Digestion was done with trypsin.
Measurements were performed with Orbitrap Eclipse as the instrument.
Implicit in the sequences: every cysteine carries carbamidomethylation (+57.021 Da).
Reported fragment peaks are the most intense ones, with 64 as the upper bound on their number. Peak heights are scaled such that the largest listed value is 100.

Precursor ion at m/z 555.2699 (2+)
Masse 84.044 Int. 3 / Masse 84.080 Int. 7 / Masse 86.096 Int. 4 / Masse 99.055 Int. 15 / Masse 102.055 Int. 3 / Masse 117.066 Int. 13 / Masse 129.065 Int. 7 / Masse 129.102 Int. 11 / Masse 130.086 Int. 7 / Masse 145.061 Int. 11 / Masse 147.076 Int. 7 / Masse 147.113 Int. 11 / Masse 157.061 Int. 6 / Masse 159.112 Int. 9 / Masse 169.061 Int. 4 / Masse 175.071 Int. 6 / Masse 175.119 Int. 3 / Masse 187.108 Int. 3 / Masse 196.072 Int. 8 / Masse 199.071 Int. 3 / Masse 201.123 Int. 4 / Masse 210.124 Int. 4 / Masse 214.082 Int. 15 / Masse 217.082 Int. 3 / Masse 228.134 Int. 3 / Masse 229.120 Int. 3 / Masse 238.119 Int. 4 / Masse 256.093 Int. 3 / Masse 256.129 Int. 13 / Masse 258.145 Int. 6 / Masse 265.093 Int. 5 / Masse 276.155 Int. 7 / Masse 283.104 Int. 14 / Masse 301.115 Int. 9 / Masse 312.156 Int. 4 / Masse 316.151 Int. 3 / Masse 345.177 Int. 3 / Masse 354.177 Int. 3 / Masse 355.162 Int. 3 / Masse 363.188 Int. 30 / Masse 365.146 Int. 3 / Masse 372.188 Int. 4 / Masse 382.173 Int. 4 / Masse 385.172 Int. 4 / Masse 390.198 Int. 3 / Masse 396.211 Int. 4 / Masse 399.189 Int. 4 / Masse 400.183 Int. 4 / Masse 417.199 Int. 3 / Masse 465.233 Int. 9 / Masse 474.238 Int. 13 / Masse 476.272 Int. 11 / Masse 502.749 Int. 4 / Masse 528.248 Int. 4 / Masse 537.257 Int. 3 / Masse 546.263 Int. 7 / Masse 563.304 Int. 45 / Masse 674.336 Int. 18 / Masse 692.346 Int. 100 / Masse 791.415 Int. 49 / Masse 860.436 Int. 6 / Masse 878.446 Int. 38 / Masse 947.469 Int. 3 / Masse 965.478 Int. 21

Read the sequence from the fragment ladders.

The precursor m/z of 555.2699 at charge 2+ translates to a neutral mass of 1108.525 Da.

Beginning at water plus a proton (19.018), read the y ions from the C-terminus:
y1 147.113: +128.095 = K
y2 276.155: +129.042 = E
y3 363.188: +87.033 = S
y4 476.272: +113.084 = L/I
y5 563.304: +87.032 = S
y6 692.346: +129.042 = E
y7 791.415: +99.069 = V
y8 878.446: +87.031 = S
y9 965.478: +87.032 = S
Step from the last y ion to MH+: 144.05 = possibly G + S (order not shown)

Reading, N- to C-terminus: [144.05]SSVESLSEK (unresolved stretches are given as masses). Read L as L or I.

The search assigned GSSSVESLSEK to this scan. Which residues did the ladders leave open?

144.05 Da is GS, whose residues add up to 144.053.
Its calculated mass is 1108.525 Da, and the precursor gives 1108.525.

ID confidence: 99%
Fragment ions: 84.044 Imm-E-H2O, 84.080 Imm-K-NH3, 86.096 Imm-L/I, 102.055 Imm-E, 117.066 a2, 129.102 y1-H2O, 130.086 y1-NH3, 145.061 b2, 147.076 internal SS-CO, 147.113 y1, 157.061 internal SS-H2O, 159.112 internal SV-CO, 175.071 internal SS, 187.108 internal SV, 199.071 internal ES-H2O, 201.123 internal SL, 214.082 b3-H2O, 217.082 internal ES, 229.120 internal VE, 258.145 y2-H2O, 276.155 y2, 301.115 b4-H2O, 316.151 internal SVE, 345.177 y3-H2O, 363.188 y3, 396.211 y7 2+, 400.183 b5-H2O, 417.199 internal ESLS, 474.238 y9-H2O 2+, 476.272 y4, 546.263 parent-H2O 2+, 563.304 y5, 674.336 y6-H2O, 692.346 y6, 791.415 y7, 860.436 y8-H2O, 878.446 y8, 947.469 y9-H2O, 965.478 y9